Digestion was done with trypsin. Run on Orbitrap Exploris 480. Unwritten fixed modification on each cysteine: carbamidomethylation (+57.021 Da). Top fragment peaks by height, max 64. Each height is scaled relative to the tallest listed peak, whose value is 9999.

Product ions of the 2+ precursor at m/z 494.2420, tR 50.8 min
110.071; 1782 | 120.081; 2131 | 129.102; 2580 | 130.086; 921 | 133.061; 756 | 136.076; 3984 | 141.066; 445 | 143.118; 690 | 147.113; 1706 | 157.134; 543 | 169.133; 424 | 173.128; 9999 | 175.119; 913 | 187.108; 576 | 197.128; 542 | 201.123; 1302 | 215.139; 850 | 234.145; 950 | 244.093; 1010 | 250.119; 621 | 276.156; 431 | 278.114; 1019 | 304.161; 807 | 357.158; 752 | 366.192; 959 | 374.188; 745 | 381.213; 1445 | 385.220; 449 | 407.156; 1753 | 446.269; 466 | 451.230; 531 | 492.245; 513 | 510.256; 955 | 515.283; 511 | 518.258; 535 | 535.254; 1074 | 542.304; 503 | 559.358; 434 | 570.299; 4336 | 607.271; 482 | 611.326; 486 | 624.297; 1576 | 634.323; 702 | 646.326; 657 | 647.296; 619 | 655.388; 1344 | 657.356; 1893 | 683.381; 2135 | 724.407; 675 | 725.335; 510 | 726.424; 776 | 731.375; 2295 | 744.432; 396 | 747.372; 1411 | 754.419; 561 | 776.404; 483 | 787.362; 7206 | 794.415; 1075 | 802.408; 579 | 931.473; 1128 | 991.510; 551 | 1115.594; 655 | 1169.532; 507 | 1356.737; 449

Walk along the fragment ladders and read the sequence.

The precursor's neutral mass is 986.469 Da, given m/z 494.2420 and charge 2+.

y ions: C-terminus first, starting mass water plus a proton (19.018):
y1 147.113: +128.095 = K
y2 234.145: +87.032 = S
y3 381.213: +147.068 = F
y4 510.256: +129.043 = E
y5 624.297: +114.041 = N
y6 787.362: +163.065 = Y
Step from the final y ion to the whole peptide (MH+): 200.11 = a gap consistent with L/I + S, or T + V

Stepping through the b ions from the N-terminus, beginning from a proton (1.007):
b2 201.123: +200.116 = a gap consistent with L/I + S, or T + V
b ion 607.271: +406.148 = an unread stretch
Delta (MH+ - H2O - last b): 362.20 = an unread stretch

These steps get as far as [200.116 Da]YNEFSK, leaving the gaps open.

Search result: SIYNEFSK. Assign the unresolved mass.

SI weighs 200.116, for the gap of 200.116.
The whole peptide comes to 986.471 Da, against 986.469 measured.

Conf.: 99%
Assignments: 173.128 a2+, 787.362 y6+, 136.076 imm(Y), 129.102 y1-H2O+, 120.081 imm(F), 407.156 internal YNE, 147.113 y1+, 624.297 y5+, 381.213 y3+, 201.123 b2+, 278.114 internal YN, 510.256 y4+, 234.145 y2+, 130.086 y1-NH3+, 250.119 internal YN-CO, 492.245 y4-H2O+, 607.271 b5+
Likely interfering peptide: DQNYPGAIAIHHPNVAEK [z=4] - 244.093 b2+, 276.156 y2+, 657.356 y6+, 794.415 y7+, 931.473 y8+, 1115.594 y10+, 1356.737 y13+